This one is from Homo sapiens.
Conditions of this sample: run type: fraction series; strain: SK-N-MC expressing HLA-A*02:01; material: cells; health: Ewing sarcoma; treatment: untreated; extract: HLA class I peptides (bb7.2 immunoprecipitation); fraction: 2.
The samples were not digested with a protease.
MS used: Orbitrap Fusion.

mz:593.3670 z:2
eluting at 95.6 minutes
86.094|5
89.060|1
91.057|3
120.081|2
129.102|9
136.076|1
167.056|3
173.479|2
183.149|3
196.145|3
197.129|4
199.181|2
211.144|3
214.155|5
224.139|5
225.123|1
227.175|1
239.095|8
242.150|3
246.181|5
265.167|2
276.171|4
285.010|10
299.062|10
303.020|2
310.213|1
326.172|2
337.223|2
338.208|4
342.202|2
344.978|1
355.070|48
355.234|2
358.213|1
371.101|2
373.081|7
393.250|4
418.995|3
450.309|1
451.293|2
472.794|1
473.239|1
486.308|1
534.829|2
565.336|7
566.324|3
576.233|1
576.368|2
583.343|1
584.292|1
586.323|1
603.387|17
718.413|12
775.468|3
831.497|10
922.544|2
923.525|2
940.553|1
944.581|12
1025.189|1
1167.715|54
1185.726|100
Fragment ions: {"246.181": "y2", "393.250": "y3", "603.387": "y5", "718.413": "y6", "831.497": "y7", "944.581": "y8", "472.794": "y8++", "242.150": "b2", "355.234": "b3", "583.343": "b5", "940.553": "b8", "534.829": "b9++", "224.139": "b2-H2O", "225.123": "b2-NH3", "337.223": "b3-H2O", "338.208": "b3-NH3", "450.309": "b4-H2O", "451.293": "b4-NH3", "565.336": "b5-H2O", "566.324": "b5-NH3", "775.468": "b7-H2O", "922.544": "b8-H2O", "923.525": "b8-NH3", "214.155": "a2", "1185.726": "parent", "326.172": "internal LDP", "342.202": "internal ILD", "358.213": "internal PIF", "473.239": "internal DPIF", "486.308": "internal PIFK", "120.081": "imm(F)"}
Top candidate: QLILDPIFKV (confidence 99%)
PTMs: none
Bonds covered: 7 of 9
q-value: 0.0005
Species: Homo sapiens
Measured neutral mass: 1184.719 Da